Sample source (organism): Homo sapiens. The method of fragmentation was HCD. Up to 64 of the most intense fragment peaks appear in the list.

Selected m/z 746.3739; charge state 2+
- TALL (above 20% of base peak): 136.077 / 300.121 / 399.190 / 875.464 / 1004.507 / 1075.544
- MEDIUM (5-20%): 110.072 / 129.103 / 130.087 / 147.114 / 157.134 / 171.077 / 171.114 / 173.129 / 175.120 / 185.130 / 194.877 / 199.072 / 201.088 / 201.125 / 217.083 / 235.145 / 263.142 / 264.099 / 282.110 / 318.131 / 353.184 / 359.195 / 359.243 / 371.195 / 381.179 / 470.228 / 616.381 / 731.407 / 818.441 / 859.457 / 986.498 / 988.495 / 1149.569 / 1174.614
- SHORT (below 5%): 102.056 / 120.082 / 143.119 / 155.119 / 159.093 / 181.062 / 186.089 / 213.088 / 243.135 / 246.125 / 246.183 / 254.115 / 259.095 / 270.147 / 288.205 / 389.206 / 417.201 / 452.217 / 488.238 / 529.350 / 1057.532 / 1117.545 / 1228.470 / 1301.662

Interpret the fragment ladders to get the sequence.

The precursor appears at m/z 746.3739 with charge 2+; its neutral mass is 1490.733 Da.

y-ion series, C-terminus onward, starting at 19.018 (water plus a proton):
y1 175.120: +156.102 = R
y2 288.205: +113.085 = L/I
y3 359.243: +71.038 = A
y5 529.350: +170.107 = a gap (could be A + V, or G + L/I, in either order)
y6 616.381: +87.031 = S
y7 731.407: +115.026 = D
y8 818.441: +87.034 = S
y9 875.464: +57.023 = G
y10 1004.507: +129.043 = E
y11 1075.544: +71.037 = A
y12 1174.614: +99.070 = V
What remains between the final y ion and the whole peptide (MH+)? 317.13 = a gap (could be M + W, in either order)

b series read N-terminus first; origin at a proton (1.007):
b2 217.083: +216.076 = a gap (could be D + T, or E + S, in either order)
b3 318.131: +101.048 = T
b4 417.201: +99.070 = V
b5 488.238: +71.037 = A

Putting the steps together: [216.076 Da]TVAEGSDS[170.107 Da]ALR. This is not a full sequence. Mass does not tell L from I, so L stands for either.

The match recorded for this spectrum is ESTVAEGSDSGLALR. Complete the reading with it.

216.076 = ES (calculated 216.075)
170.107 = GL (calculated 170.106)
Calculated mass 1490.721 Da; observed 1490.733 Da.

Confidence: 0.99
Peak assignments: 102.056 is a1, 143.119 is int(VA-CO), 157.134 is int(LA-CO), 171.114 is int(VA), 173.129 is int(TV-CO), 175.120 is y1, 185.130 is int(LA), 199.072 is b2-H2O, 201.088 is int(AE), 201.125 is int(TV), 217.083 is b2, 288.205 is y2, 300.121 is b3-H2O, 318.131 is b3, 359.195 is int(STVA), 359.243 is y3, 389.206 is a4, 399.190 is b4-H2O, 417.201 is b4, 470.228 is b5-H2O, 488.238 is b5, 529.350 is y5, 616.381 is y6, 731.407 is y7, 818.441 is y8, 875.464 is y9, 986.498 is y10-H2O, 1004.507 is y10, 1057.532 is y11-H2O, 1075.544 is y11, 1174.614 is y12